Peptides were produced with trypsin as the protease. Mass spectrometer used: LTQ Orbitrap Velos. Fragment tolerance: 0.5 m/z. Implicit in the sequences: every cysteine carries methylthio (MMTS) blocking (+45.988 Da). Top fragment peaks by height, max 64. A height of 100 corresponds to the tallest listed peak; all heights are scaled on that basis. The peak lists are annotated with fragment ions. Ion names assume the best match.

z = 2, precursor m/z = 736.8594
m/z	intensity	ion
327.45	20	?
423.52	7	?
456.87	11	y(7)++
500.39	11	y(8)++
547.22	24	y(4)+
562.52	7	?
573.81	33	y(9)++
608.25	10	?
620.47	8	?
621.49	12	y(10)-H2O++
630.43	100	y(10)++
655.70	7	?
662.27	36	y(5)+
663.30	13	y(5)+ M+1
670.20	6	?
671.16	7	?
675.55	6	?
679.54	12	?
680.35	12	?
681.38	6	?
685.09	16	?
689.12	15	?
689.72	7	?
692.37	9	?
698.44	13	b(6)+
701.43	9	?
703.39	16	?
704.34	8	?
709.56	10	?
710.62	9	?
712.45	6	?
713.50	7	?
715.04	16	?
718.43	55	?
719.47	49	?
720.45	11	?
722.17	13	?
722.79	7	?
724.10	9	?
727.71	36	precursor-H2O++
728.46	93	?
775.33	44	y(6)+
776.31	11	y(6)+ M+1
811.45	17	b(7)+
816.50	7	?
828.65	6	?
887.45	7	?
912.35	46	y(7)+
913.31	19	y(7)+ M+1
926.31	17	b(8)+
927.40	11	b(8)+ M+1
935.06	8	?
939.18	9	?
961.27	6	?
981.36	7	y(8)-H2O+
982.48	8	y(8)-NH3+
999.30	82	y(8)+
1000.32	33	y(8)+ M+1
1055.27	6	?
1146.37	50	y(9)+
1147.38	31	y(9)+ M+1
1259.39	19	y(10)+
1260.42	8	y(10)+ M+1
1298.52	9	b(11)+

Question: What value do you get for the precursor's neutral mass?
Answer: It is 1471.704 Da, since (m/z − 1.00728) × 2 gives that value.

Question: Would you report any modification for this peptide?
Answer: None.

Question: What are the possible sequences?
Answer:
- NVLFSHLDENER - confident, 99%

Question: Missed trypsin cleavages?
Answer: None present.